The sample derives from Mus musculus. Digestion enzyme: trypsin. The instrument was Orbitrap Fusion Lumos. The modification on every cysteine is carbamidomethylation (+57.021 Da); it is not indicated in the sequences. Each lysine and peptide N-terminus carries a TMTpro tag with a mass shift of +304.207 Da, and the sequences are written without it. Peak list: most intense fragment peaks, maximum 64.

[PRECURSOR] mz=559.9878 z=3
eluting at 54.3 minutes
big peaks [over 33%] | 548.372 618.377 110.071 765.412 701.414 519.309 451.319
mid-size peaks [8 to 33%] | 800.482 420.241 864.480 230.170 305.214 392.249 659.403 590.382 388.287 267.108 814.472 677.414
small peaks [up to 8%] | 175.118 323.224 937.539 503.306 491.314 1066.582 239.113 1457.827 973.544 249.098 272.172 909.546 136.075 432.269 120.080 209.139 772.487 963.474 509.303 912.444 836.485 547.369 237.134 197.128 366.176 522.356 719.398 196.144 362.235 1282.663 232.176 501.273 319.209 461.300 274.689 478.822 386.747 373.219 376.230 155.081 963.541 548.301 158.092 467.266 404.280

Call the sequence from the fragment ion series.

The precursor ion (m/z 559.9878, charge 3+) has a neutral mass of 1676.942 Da.

y series, read from the C-terminus, beginning at water plus a proton (19.018):
y1 451.319: +432.301 = K(+304.21)
y2 548.372: +97.053 = P
y3 677.414: +129.042 = E
y4 814.472: +137.058 = H
What is left from the last y ion to MH+: 863.48 = an unread stretch

The b series is read from the N-terminus and starts from a proton (1.007):
b1 420.241: +419.234 = D with the terminal +304.21
b2 519.309: +99.068 = V
b3 618.377: +99.068 = V
b4 765.412: +147.035 = M(+15.99)
b5 864.480: +99.068 = V

This spectrum was matched to DVVM[Oxidation]VHEPK, which has a computed mass of 1676.942 Da.

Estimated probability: 0.99
Peak labels:
- 110.071: imm. H
- 209.139: VH-CO internal
- 237.134: VH internal
- 239.113: HE-CO internal
- 249.098: HE-H2O internal
- 267.108: HE internal
- 274.689: y2++
- 305.214: intact tag
- 366.176: VHE internal
- 392.249: a1
- 420.241: b1
- 451.319: y1
- 491.314: a2
- 501.273: b6++
- 519.309: b2
- 548.372: y2
- 590.382: a3
- 618.377: b3
- 659.403: y3-H2O
- 677.414: y3
- 701.414: b4-CH4SO
- 765.412: b4
- 800.482: b5-CH4SO
- 814.472: y4
- 836.485: a5
- 864.480: b5
- 937.539: b6-CH4SO
- 1066.582: b7-CH4SO